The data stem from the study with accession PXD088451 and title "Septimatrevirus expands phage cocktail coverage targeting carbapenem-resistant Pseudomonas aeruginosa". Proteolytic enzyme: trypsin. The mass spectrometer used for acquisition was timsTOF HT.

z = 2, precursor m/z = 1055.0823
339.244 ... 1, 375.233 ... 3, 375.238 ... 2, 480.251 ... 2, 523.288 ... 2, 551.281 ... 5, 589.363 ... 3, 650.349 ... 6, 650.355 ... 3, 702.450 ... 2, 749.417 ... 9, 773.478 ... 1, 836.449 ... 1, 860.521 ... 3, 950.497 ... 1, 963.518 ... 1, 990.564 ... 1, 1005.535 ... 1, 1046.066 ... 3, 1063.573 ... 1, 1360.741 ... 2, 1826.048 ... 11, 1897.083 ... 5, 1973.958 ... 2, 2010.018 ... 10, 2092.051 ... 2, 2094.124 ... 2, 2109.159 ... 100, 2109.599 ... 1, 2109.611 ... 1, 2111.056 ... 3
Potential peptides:
  DPAPVAVVSNLGESAITLSLR (firm, 99%)
PTMs: none
Theoretical neutral mass: 2108.1477 Da
Explained intensity: 84%
Bond coverage: 14 of 20
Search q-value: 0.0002
Peaks accounted for: y3 (375.23); b5 (480.25); a6 (523.29); b6 (551.28); y5 (589.36); b7 (650.35); y6 (702.45); b8 (749.42); y7 (773.48); b9 (836.45); y8 (860.52); b10 (950.50); precursor-18(2+) (1046.07); b11 (1063.57); y13 (1360.74); y18 (1826.05); y19 (1897.08); precursor (2109.16)